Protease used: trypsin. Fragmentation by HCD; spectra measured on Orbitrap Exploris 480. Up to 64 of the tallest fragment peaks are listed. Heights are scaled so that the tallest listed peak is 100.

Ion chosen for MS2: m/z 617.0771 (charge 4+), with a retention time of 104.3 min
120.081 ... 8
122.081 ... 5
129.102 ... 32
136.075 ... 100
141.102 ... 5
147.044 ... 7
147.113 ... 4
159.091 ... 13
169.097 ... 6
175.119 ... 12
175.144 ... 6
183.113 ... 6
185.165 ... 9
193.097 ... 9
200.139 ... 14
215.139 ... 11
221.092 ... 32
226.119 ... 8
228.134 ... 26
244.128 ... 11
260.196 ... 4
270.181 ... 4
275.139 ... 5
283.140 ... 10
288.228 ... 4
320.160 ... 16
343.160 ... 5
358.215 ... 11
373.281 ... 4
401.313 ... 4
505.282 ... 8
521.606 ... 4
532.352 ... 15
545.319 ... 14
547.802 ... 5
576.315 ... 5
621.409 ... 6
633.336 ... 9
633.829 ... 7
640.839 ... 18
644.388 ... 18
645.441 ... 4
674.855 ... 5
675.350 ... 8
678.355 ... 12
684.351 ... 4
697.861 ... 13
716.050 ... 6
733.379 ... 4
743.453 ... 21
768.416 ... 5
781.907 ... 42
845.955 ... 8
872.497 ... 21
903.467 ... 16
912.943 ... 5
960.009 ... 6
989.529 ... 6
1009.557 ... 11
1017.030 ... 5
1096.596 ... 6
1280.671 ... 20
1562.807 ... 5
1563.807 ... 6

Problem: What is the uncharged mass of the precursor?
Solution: The value is 2464.279 Da, the product of (m/z − 1.00728) and 4.

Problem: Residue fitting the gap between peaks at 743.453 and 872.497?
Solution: Subtraction gives 129.044, which matches the residue mass of glutamate (E) (129.043).

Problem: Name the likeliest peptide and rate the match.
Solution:
#1 YGVINLDKPANPSSHEVVAWIR (almost certain)

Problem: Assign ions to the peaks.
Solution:
y1+ 175.12
y4+ 545.32
y5+ 644.39
y6+ 743.45
y7+ 872.50
y8+ 1009.56
y8++ 505.28
y9+ 1096.60
y11+ 1280.67
y11++ 640.84
y12++ 697.86
y13++ 733.38
y14+ 1562.81
y14++ 781.91
y14+++ 521.61
y15++ 845.96
y16++ 903.47
y17++ 960.01
y18++ 1017.03
y18+++ 678.36
y19+++ 716.05
y21++++ 576.32
b2+ 221.09
b3+ 320.16
a2+ 193.10
int. PA-CO 141.10
int. PA 169.10
int. IN-CO 200.14
int. IN 228.13
int. DK 244.13
int. GVI 270.18
int. PAN 283.14
int. NLD 343.16
immonium Y 136.08
immonium W 159.09
y14+ M+1 1563.81